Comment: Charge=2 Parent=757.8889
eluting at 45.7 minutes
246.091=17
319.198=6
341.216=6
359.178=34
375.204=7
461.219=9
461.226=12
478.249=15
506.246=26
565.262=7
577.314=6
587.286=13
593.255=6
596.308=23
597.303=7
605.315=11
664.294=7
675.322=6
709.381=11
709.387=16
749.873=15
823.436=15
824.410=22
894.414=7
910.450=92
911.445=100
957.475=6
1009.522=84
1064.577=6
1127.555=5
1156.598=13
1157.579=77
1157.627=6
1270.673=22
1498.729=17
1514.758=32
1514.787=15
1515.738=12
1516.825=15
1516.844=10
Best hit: MNIFVSNINYATK [99%]
Chemical formula: C68H107N17O20S
Monoisotopic mass: 1513.7599 Da
Precursor error: +2.2 ppm
Intensity explained: 62%
Bonds covered: 8 of 12
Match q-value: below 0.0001
Source protein: RNA-binding protein (D1631_10345, A0A3M7TI25)
Taxon: Chryseobacterium nematophagum
Observed mass: 1513.763 Da
Stretches of unproven order: M1-N2, N9-Y10, A11-K13
Annotation:
246.091	b2
319.198	y3
359.178	b3
375.204	NIF internal
478.249	a4
506.246	b4
577.314	a5
596.308	y5
605.315	b5
675.322	b6-NH3
709.387	y6
823.436	y7
910.450	y8
911.445	y8 isotope
1009.522	y9
1156.598	y10
1514.758	p

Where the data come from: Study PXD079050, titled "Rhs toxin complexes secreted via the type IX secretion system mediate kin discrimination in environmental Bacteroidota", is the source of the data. This one is from Chryseobacterium nematophagum. Sample details: material: culture supernatant (secreted proteins); time: overnight culture; extract: TCA precipitation. Protein digestion was performed with trypsin. The data come from timsTOF HT.